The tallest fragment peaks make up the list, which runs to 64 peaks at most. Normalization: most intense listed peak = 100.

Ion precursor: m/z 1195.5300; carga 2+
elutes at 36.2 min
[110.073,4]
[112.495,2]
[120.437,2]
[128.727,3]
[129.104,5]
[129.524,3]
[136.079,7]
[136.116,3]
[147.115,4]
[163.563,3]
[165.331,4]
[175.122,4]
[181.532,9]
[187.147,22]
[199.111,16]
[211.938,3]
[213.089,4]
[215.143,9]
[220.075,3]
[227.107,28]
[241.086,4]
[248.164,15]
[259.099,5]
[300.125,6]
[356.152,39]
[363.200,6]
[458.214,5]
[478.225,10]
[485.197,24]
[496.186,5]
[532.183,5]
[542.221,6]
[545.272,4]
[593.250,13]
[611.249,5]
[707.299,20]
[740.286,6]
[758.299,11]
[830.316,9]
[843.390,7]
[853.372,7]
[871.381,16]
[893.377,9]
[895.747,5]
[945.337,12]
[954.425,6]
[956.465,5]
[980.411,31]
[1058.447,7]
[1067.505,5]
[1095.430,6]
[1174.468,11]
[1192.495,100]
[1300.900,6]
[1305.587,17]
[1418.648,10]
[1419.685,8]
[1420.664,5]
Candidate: TLPEEEGSELLPDSWNDDDTK (90%)
Modifications: none
Precursor error: +0.4 ppm
Backbone bonds with an ion: 12 of 20
Taxon: Drosophila melanogaster
Measured neutral mass: 2389.045 Da
Labelled peaks:
[110.073,4] unassigned
[112.495,2] unassigned
[120.437,2] unassigned
[128.727,3] unassigned
[129.104,5] y1-H2O
[129.524,3] unassigned
[136.079,7] unassigned
[136.116,3] unassigned
[147.115,4] y1
[163.563,3] unassigned
[165.331,4] unassigned
[175.122,4] unassigned
[181.532,9] unassigned
[187.147,22] a2
[199.111,16] unassigned
[211.938,3] unassigned
[213.089,4] unassigned
[215.143,9] b2
[220.075,3] unassigned
[227.107,28] unassigned
[241.086,4] unassigned
[248.164,15] y2
[259.099,5] unassigned
[300.125,6] internal PDS
[356.152,39] internal PEE
[363.200,6] unassigned
[458.214,5] unassigned
[478.225,10] y4
[485.197,24] internal PEEE
[496.186,5] unassigned
[532.183,5] unassigned
[542.221,6] internal PEEEG
[545.272,4] unassigned
[593.250,13] y5
[611.249,5] unassigned
[707.299,20] y6
[740.286,6] unassigned
[758.299,11] unassigned
[830.316,9] unassigned
[843.390,7] b8
[853.372,7] unassigned
[871.381,16] unassigned
[893.377,9] y7
[895.747,5] unassigned
[945.337,12] unassigned
[954.425,6] b9-H2O
[956.465,5] unassigned
[980.411,31] y8
[1058.447,7] unassigned
[1067.505,5] b10-H2O
[1095.430,6] y9
[1174.468,11] unassigned
[1192.495,100] y10
[1300.900,6] unassigned
[1305.587,17] y11
[1418.648,10] unassigned
[1419.685,8] unassigned
[1420.664,5] unassigned

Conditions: Taxonomy: Drosophila melanogaster. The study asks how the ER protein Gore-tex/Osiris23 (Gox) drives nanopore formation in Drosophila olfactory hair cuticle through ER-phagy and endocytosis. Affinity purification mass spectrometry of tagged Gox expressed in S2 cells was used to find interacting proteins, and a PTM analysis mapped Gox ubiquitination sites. Sample details: strain: Schneider 2 (S2) cells; material: cultured cells; medium: Sf-900II serum-free medium. Protease for the digest: trypsin.